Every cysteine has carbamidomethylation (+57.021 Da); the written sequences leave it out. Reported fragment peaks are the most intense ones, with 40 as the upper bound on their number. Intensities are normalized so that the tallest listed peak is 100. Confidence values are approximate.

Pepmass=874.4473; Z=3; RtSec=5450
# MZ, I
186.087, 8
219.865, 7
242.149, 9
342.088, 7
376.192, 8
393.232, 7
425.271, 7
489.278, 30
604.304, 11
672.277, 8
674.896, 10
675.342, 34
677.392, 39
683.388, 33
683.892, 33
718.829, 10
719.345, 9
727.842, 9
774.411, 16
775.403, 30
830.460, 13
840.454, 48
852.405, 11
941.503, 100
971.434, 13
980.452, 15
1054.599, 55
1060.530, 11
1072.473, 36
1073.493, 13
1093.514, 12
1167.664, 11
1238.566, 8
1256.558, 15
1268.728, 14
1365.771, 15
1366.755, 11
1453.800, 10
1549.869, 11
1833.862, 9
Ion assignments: 677.39 y6 | 840.45 y7 | 941.50 y8 | 1054.60 y9 | 1167.66 y10 | 1268.73 y11 | 1365.77 y12 | 683.39 y12 2+ | 1549.87 y14 | 971.43 b9 | 1072.47 b10 | 1256.56 b12 | 727.84 b14 2+ | 1238.57 b12-H2O | 718.83 b14-H2O 2+ | 425.27 int. PTLL | 672.28 int. PSKDED | 683.89 y12 2+ isotope
Leading candidate: IPSKDEDADTPSPTLLTYSSSLKR 90%
Mass error: -1.2 ppm
Matched intensity: 62%
Bonds covered: 9 of 23
Organism: Mus musculus
Observed mass: 2620.320 Da

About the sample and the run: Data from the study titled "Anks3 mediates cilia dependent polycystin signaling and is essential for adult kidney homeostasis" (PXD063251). Sample origin: Mus musculus. Conditions of this sample: strain: Pkd1 flox/flox; Pax8rtTA; TetOCre; material: primary kidney cell culture; extract: anti-Anks3 immunoprecipitate, 75 kDa gel band. The protease here was trypsin. The experiment used Q Exactive Plus as its mass spectrometer.